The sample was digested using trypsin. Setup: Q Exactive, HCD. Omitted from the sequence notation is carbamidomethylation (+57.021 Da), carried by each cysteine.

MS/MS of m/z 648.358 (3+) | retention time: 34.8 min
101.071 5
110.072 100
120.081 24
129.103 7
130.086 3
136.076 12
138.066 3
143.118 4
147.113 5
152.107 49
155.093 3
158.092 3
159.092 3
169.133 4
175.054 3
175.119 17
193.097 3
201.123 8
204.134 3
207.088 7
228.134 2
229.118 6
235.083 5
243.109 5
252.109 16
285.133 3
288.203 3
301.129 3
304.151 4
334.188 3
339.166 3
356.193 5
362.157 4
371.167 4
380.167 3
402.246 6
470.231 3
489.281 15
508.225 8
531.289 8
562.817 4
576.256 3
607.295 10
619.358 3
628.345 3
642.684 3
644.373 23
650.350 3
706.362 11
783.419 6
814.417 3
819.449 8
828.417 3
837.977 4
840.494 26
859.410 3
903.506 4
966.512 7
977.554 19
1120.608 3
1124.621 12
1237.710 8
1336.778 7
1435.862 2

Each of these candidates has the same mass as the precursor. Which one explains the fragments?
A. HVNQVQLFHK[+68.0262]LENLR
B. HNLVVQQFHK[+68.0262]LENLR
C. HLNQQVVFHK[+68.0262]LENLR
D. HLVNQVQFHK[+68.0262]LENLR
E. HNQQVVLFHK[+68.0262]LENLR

Best fit: E

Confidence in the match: firm, 99%
Identified fragments: Imm-Q 101.07 | Imm-H 110.07 | Imm-F 120.08 | y1-NH3 158.09 | y1 175.12 | internal-QV 228.13 | b2-NH3 235.08 | internal-NQ 243.11 | b2 252.11 | internal-FH 285.13 | y2 288.20 | b5++ 304.15 | internal-HK[+68.0262] 334.19 | internal-QQV 356.19 | b3-H2O 362.16 | internal-NQQ 371.17 | b3 380.17 | y3 402.25 | y7++ 489.28 | b4 508.23 | y4 531.29 | y8++ 562.82 | b5 607.30 | y9++ 619.36 | prec-NH3+++ 642.68 | y5 644.37 | b10++ 650.35 | b6 706.36 | b7 819.45 | y13-NH3++ 837.98 | y6 840.49 | y14++ 903.51 | b8 966.51 | y7 977.55 | y8 1124.62 | y9 1237.71 | y10 1336.78